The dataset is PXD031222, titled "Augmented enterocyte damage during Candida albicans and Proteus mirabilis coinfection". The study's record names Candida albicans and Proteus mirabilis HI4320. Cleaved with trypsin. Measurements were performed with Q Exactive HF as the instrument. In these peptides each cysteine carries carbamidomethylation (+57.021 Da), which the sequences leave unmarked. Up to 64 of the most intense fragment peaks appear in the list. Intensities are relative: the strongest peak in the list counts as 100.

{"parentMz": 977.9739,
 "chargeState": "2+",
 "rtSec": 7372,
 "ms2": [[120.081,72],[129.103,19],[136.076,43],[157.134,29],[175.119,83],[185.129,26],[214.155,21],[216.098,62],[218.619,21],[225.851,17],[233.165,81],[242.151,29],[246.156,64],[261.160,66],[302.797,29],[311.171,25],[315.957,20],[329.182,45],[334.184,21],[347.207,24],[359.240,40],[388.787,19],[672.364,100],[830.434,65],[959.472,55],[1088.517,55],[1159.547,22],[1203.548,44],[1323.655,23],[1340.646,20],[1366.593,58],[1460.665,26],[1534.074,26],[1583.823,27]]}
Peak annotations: 672.364 (y6+); 175.119 (y1+); 233.165 (a2+); 120.081 (immonium F); 261.160 (b2+); 830.434 (y8+); 246.156 (y2+); 216.098 (internal-SQ); 1366.593 (y12+); 1088.517 (y10+); 959.472 (y9+); 329.182 (internal-SQL); 1203.548 (y11+); 136.076 (immonium Y); 242.151 (internal-QL); 311.171 (internal-SQL-H2O); 214.155 (internal-QL-CO)
Best match: LFSQLYDEEGTPSLEAR, 0.99
Mods: none | Chemical formula: C86H131N21O31 | Calculated monoisotopic mass: 1953.9320 Da | Mass error: +0.6 ppm | Share of listed intensity explained: 70% | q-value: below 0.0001 | From protein: site-specific DNA-methyltransferase (adenine-specific) (PMI2479, B4EWU6) | Precursor neutral mass: 1953.933 Da